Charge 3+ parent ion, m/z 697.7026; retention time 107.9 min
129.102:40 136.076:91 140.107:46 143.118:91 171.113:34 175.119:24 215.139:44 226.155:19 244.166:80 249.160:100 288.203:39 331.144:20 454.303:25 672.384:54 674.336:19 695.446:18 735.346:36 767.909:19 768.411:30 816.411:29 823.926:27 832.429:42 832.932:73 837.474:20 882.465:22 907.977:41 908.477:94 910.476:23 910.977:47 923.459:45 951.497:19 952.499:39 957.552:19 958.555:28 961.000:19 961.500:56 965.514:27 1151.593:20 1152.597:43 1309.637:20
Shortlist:
1. YIDQEELNKTK[+57.0215]PIWTR (prob. 0.35)
Fragment matches: 136.076 [immonium Y], 175.119 [y1], 249.160 [a2], 672.384 [y5], 907.977 [y14(2+)], 908.477 [b14(2+)], 958.555 [y7]

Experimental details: The study covers Escherichia coli and Homo sapiens. Live, formaldehyde-fixed or fixed+permeabilized A549 cells labeled with 1 mM NHS ester for 30 min, Tris-quenched, formaldehyde reversed by boiling, SP3 cleanup, trypsin digest, C18 ZipTip; nanoLC C18 50 cm, Orbitrap Eclipse DDA stepped HCD. Recorded for this sample: strain: A549; material: cells; treatment: no fixation; dose: 1 mM labeling reagent; time: 30 min labeling; medium: Ham's F-12K with 10% FBS. The sample was digested using trypsin. MS2 spectra: HCD, acquired on Orbitrap Eclipse.